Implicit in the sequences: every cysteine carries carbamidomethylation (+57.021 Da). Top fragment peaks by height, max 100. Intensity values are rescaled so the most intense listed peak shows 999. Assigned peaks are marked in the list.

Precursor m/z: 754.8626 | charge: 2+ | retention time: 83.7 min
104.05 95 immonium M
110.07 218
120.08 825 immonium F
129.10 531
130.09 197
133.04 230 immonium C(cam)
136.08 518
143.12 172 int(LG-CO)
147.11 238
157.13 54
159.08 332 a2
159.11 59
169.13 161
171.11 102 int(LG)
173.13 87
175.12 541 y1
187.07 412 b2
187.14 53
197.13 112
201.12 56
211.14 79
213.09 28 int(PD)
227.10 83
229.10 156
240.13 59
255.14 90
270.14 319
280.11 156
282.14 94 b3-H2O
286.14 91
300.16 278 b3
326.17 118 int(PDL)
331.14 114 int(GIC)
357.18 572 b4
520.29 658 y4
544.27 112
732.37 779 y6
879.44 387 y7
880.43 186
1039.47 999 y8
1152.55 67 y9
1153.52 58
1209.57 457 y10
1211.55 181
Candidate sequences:
- DALGICFPDLTMR (secure)
Chemical formula: C65H105N17O20S2; Calculated monoisotopic mass: 1507.7163 Da; Matched intensity: 65%; Backbone bonds with an ion: 8 of 12; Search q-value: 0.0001; Protein: Glycerophosphodiester phosphodiesterase GDPDL3 (GDPDL3, Q9SZ11); Residues: 86-98; Precursor neutral mass: 1507.711 Da; Order not shown by the fragments: D1-A2, P8-D9, L10-M12

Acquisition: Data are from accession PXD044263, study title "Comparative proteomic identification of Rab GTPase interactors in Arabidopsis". Organism: Arabidopsis thaliana. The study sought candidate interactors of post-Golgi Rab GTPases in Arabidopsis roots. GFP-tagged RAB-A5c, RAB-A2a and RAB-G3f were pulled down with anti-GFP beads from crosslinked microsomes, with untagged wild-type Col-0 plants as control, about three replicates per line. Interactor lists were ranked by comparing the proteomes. The sample: strain: Col-0; material: roots; treatment: naphthyl acetic acid; dose: 5 µM; time: 3 days after treatment (17 days growth); medium: 0.3x Murashige and Skoog, 1% sucrose, liquid; extract: anti-GFP co-immunoprecipitation of crosslinked microsomes. The proteins were cleaved with trypsin. Instrument: Q Exactive.